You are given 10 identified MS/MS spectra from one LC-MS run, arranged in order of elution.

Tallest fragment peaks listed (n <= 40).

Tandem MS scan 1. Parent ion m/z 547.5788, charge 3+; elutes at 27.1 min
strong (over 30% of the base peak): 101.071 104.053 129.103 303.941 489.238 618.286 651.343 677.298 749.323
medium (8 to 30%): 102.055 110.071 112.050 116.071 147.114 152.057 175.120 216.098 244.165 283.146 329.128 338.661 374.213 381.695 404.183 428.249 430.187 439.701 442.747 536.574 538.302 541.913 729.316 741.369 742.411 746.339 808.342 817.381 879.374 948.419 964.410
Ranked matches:
1. (-17.03)-QSVNHQM(+15.99)AQEDAQR [fairly confident]
Mass error: +8.3 ppm; From protein: Annexin A7 (Anxa7, Q07076); Measured neutral mass: 1639.715 Da; Residues whose order the peaks leave open: Q1-Q6, A12-Q13
Ion assignments: imm(Q) at 101.071 | imm(E) at 102.055 | imm(M) at 104.053 | imm(H) at 110.071 | y1 at 175.120 | y3 at 374.213 | y4 at 489.238 | y5 at 618.286 | b6 at 677.298 | y6-NH3 at 729.316 | y6 at 746.339 | y7 at 817.381 | y8 at 964.410

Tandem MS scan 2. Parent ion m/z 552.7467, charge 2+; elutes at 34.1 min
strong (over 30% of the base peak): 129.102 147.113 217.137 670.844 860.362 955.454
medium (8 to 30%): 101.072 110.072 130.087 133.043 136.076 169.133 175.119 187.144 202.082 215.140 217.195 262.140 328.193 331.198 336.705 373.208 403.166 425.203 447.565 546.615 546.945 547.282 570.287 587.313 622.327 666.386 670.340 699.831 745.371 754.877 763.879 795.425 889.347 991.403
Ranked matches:
1. IMNEEDPEK [confident]
Mass error: -1.5 ppm; From protein: PAT complex subunit CCDC47 (Ccdc47, Q9D024); Measured neutral mass: 1103.479 Da; Residues whose order the peaks leave open: N3-D6, P7-E8
Ion assignments: y1-H2O at 129.102 | y1-NH3 at 130.087 | y1 at 147.113 | a2 at 217.137 | y3 at 373.208 | y7 at 860.362 | y8 at 991.403

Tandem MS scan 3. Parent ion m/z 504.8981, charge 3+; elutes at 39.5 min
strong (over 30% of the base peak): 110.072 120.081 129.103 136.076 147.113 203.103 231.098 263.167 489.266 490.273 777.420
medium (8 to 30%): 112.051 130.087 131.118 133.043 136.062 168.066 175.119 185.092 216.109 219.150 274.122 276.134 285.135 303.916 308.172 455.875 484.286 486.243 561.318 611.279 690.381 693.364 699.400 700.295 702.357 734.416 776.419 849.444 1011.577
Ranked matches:
1. LC(+57.02)ETC(+57.02)PMHSLHK [fairly confident]
Mass error: +2.7 ppm; From protein: TBC1 domain family member 4 (Tbc1d4, Q8BYJ6); Measured neutral mass: 1511.672 Da; Residues whose order the peaks leave open: E3-C5, P6-H8, S9-H11
Ion assignments: imm(H) at 110.072 | y1-H2O at 129.103 | y1-NH3 at 130.087 | imm(C(cam)) at 133.043 | y1 at 147.113 | b2 at 274.122 | y4 at 484.286 | y10-H2O++ at 611.279 | y11++ at 700.295 | y7 at 849.444

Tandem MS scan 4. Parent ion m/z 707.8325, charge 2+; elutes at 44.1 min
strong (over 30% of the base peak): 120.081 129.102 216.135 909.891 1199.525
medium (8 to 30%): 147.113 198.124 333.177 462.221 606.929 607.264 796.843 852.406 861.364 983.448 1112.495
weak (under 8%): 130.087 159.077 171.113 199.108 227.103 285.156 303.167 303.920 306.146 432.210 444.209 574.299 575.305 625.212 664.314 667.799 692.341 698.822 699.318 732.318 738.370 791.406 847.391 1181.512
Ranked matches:
1. SKSEMNYIEGEK [confident]
Mass error: +4.1 ppm; From protein: Sorbin and SH3 domain-containing protein 1 (Sorbs1, Q62417); Measured neutral mass: 1413.650 Da; Residues whose order the peaks leave open: G10-E11
Ion assignments: y1-H2O at 129.102 | y1-NH3 at 130.087 | y1 at 147.113 | b2-H2O at 198.124 | b2-NH3 at 199.108 | b2 at 216.135 | b3-H2O at 285.156 | b3 at 303.167 | y3 at 333.177 | b4 at 432.210 | y4-H2O at 444.209 | y4 at 462.221 | y5 at 575.305 | y11++ at 664.314 | p-H2O++ at 698.822 | p-NH3++ at 699.318 | y6 at 738.370 | y7 at 852.406 | y8 at 983.448 | y9 at 1112.495 | y10-H2O at 1181.512 | y10 at 1199.525

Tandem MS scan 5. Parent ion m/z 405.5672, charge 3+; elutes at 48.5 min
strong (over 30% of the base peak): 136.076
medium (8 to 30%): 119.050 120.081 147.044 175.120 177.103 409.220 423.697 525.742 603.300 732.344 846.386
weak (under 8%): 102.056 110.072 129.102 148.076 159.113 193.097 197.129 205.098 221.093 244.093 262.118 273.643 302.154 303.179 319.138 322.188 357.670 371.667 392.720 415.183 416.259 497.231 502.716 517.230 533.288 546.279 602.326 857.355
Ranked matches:
1. LRELTGELQR [fairly confident]
Mass error: +1.6 ppm; From protein: E3 ubiquitin-protein ligase TRIM32 (Trim32, Q8CH72); Measured neutral mass: 1213.680 Da; Residues whose order the peaks leave open: L1-T5, G6-E7
Ion assignments: imm(E) at 102.056 | y1 at 175.120 | y2 at 303.179 | y3 at 416.259 | y5 at 602.326
Likely also present: YGFNEGHSFR, 3+, precursor 405.18. Ions: b2 at 221.093 | y2 at 322.188 | y3 at 409.220 | y4 at 546.279 | y5 at 603.300 | y6 at 732.344 | y7 at 846.386

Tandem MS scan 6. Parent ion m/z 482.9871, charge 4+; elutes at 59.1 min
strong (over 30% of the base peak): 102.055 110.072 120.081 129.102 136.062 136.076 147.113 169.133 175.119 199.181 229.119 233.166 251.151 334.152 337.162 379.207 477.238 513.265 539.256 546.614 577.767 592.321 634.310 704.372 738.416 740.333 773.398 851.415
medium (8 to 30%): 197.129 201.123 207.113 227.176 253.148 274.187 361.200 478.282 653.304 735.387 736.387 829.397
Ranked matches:
1. QHAPVEIDEHPC(+57.02)IEVR [fairly confident]
Mass error: -0.9 ppm; From protein: Ankyrin-2 (Ank2, Q8C8R3); Measured neutral mass: 1927.919 Da; Residues whose order the peaks leave open: Q1-A3, P4-E6, D8-H10, P11-E14
Ion assignments: imm(E) at 102.055 | imm(H) at 110.072 | y1 at 175.119 | y2 at 274.187 | b3 at 337.162 | b7-H2O++ at 379.207 | y9++ at 577.767 | y10++ at 634.310 | y6 at 773.398

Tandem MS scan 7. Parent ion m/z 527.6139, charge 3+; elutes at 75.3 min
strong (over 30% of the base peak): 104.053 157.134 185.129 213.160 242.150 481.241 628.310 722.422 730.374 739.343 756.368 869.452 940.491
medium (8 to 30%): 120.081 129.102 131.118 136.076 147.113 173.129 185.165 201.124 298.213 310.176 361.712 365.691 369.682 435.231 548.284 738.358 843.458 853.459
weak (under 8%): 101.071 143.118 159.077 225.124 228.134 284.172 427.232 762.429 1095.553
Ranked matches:
1. LQAESKSDPDLLHK [fairly confident]
Mass error: -0.5 ppm; Measured neutral mass: 1579.820 Da; Residues whose order the peaks leave open: L1-Q2, A3-D8, P9-L12
Ion assignments: imm(Q) at 101.071 | y1-H2O at 129.102 | y1 at 147.113 | b2-NH3 at 225.124 | b2 at 242.150 | y2 at 284.172 | y6++ at 361.712 | y6 at 722.422
Likely also present: LAIQFGNYK, 2+, precursor 527.29. Ions: b2 at 185.129 | b3 at 298.213 | y2 at 310.176 | y4 at 481.241 | y5 at 628.310 | y6 at 756.368 | y7 at 869.452 | y8 at 940.491

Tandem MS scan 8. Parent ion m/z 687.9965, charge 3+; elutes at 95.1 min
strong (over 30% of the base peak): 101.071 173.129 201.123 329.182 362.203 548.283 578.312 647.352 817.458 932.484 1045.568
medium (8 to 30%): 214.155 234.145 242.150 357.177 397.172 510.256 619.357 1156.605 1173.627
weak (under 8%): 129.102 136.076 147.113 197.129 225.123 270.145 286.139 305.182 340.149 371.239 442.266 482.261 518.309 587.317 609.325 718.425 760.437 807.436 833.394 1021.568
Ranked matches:
1. FHMYEGYSLSEVTFPVR [fairly confident]
Mass error: +0.5 ppm; From protein: Purine nucleoside phosphorylase (Pnp2, Q9D8C9); Measured neutral mass: 2060.968 Da; Residues whose order the peaks leave open: F1-E11, P15-R17
Ion assignments: imm(Y) at 136.076 | y3 at 371.239 | y4 at 518.309 | y5 at 619.357 | y6 at 718.425

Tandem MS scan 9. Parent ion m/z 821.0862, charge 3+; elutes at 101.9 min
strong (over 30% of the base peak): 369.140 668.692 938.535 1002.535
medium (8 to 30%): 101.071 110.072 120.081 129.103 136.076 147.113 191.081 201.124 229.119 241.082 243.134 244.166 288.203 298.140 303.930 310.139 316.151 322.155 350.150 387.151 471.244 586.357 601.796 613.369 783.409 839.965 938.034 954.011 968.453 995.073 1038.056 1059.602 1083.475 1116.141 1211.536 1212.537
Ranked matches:
1. EEQAPPMLGSQEGHLVEEVILR [fairly confident]
Mass error: +2.0 ppm; From protein: Synaptopodin-2 (Synpo2, Q91YE8); Measured neutral mass: 2460.237 Da; Residues whose order the peaks leave open: E1-Q3, P6-M7, G9-I20, L21-R22
Ion assignments: imm(Q) at 101.071 | imm(H) at 110.072 | b2-H2O at 241.082 | y2 at 288.203 | b3-H2O at 369.140 | b3 at 387.151 | int. LVEE at 471.244 | y14++ at 783.409 | y15++ at 839.965 | y17++ at 954.011 | y18++ at 1002.535 | y19++ at 1038.056
Likely also present: DSLLQDGEFTMDLR, 2+, precursor 820.39. Ions: b3 at 316.151 | y8 at 968.453 | y9 at 1083.475 | y10 at 1211.536

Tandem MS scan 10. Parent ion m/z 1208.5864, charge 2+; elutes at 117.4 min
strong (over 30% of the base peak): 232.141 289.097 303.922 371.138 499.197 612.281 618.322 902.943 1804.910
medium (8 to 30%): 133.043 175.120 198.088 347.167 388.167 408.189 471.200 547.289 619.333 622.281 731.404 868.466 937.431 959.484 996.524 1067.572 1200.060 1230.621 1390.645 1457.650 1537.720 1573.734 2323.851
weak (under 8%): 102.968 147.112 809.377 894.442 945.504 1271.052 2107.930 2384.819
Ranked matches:
1. (-17.03)-QVC(+57.02)QLPGLFC(+57.02)YAQHIASIDGR [confident]
Mass error: +4.9 ppm; From protein: Mitochondrial carrier homolog 2 (Mtch2, Q791V5); Measured neutral mass: 2415.158 Da; Residues whose order the peaks leave open: Q1-C3, P6-L8, S17-I18
Ion assignments: imm(C(cam)) at 133.043 | y1 at 175.120 | y2 at 232.141 | int. C(+57.02)Q at 289.097 | y3 at 347.167 | b3 at 371.138 | int. VC(+57.02)Q at 388.167 | a4 at 471.200 | b4 at 499.197 | y5 at 547.289 | b5 at 612.281 | y6 at 618.322 | y7 at 731.404 | y8 at 868.466 | y16-NH3++ at 894.442 | y16++ at 902.943 | y17++ at 959.484 | y9 at 996.524 | y10 at 1067.572 | p-NH3++ at 1200.060 | y11 at 1230.621 | y12 at 1390.645 | y13 at 1537.720

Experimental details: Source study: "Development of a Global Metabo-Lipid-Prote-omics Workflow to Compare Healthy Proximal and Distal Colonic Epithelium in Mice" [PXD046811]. The sample material stems from Mus musculus. The sample: genotype: wild type; health: healthy. Proteins were proteolysed with trypsin. Fragment spectra were generated by HCD and measured on Q Exactive HF-X.